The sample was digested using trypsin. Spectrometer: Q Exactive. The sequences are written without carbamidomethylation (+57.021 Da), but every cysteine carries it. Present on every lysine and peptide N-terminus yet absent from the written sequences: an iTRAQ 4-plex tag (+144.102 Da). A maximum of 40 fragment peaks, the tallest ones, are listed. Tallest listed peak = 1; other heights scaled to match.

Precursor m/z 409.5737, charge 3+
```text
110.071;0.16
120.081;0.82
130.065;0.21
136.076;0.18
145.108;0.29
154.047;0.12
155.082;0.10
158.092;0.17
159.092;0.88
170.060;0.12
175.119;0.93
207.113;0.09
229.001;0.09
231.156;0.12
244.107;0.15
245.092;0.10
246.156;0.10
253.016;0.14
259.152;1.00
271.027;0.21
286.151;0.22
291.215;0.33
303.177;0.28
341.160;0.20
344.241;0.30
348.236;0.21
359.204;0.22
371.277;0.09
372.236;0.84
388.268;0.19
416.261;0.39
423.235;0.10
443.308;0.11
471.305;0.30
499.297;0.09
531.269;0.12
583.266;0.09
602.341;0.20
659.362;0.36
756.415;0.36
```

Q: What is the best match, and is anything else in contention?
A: NIVPGWLQR
How sure: almost certain, 99%

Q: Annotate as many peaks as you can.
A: intact tag 145.11; internal PG 155.08; y1-NH3 158.09; immonium W 159.09; y1 175.12; a1 231.16; internal GW 244.11; b1 259.15; y2-NH3 286.15; y2 303.18; internal PGW 341.16; a2 344.24; b2 372.24; y3 416.26; a3 443.31; b3 471.31; y4 602.34; y5 659.36; y6 756.42

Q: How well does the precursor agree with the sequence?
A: Calculated m/z: 409.5757; error: -4.9 ppm.

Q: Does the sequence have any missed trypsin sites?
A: Zero missed sites.

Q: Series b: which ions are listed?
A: b1, b2 and b3.